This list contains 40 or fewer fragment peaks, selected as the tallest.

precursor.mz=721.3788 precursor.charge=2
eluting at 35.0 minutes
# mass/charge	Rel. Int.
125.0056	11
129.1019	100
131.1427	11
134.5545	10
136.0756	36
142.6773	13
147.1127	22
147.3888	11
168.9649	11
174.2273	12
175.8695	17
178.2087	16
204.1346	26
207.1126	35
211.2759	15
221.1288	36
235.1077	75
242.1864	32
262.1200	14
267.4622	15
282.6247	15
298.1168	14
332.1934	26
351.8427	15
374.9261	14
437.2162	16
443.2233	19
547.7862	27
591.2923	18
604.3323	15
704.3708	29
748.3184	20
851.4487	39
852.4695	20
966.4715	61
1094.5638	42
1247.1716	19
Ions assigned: {"147.11": "y_1 +K", "204.13": "y_2 +G", "332.19": "y_3 +Q", "591.29": "y_5 +MQ", "704.37": "y_6 +L", "851.45": "y_7 +F", "966.47": "y_8 +D", "1094.56": "y_9 +K", "547.79": "y_9++", "604.33": "y_10++ +L", "235.11": "b_2 +YA", "129.10": "y_1-H2O", "443.22": "y_4-NH3", "207.11": "a_2", "242.19": "int(LK)", "136.08": "Imm-Y"}
Rank 1: YALKDFLMQQGK
Posterior probability: 99%
Modified residues: none
Precursor mass error: -0.3 ppm
Bond coverage: 9 of 11
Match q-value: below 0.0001
Protein: TonB-dependent receptor (Fjoh_0821, A5FLQ6)
Location: 379-390
Organism: Flavobacterium johnsoniae
Residues whose order the peaks leave open: Y1-A2, M8-Q9

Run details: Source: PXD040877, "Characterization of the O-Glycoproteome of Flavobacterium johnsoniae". Sample source (organism): Flavobacterium johnsoniae UW101. The sample: strain: UW101; extract: SDS-PAGE gel bands, trypsin digest. Digested with trypsin. The spectra were recorded on Orbitrap Fusion Lumos.